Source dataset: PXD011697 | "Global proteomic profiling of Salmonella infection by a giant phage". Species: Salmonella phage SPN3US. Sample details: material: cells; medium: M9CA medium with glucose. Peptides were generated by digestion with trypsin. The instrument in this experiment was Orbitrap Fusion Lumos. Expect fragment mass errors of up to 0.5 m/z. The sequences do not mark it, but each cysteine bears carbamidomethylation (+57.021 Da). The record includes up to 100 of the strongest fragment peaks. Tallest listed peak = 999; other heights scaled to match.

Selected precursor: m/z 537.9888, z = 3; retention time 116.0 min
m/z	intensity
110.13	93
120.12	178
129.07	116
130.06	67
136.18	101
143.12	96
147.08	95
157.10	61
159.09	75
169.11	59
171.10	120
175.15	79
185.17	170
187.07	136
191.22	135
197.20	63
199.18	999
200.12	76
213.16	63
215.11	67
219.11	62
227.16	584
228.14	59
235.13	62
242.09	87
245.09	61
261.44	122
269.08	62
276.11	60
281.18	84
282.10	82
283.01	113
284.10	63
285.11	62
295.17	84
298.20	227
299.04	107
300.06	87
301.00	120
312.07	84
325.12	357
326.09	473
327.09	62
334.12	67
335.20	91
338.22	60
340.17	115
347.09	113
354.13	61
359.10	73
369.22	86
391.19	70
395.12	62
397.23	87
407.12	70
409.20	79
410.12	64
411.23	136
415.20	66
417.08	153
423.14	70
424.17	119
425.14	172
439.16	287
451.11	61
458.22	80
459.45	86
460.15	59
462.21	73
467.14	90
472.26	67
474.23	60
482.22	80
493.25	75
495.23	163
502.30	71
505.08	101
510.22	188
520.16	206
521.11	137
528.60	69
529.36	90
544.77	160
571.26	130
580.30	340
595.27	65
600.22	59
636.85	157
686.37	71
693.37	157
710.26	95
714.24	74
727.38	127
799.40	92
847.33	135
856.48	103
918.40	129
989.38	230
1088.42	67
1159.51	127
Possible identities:
#1 LILIAVAAHDIFSTK 99%
Modified residues: none; Precursor error: +3.1 ppm; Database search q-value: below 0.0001; Residues the ladder does not order: S13-T14
Peak identities: [(147.08, "y1"), (335.20, "y3"), (482.22, "y4"), (595.27, "y5"), (298.20, "y5++"), (710.26, "y6"), (847.33, "y7"), (424.17, "y7++"), (918.40, "y8"), (989.38, "y9"), (495.23, "y9++"), (1088.42, "y10"), (544.77, "y10++"), (1159.51, "y11"), (580.30, "y11++"), (636.85, "y12++"), (227.16, "b2"), (340.17, "b3"), (129.07, "y1-H2O"), (199.18, "a2"), (425.14, "y12+++ or a4"), (693.37, "y13++ or y6-NH3"), (110.13, "imm H"), (120.12, "imm F")]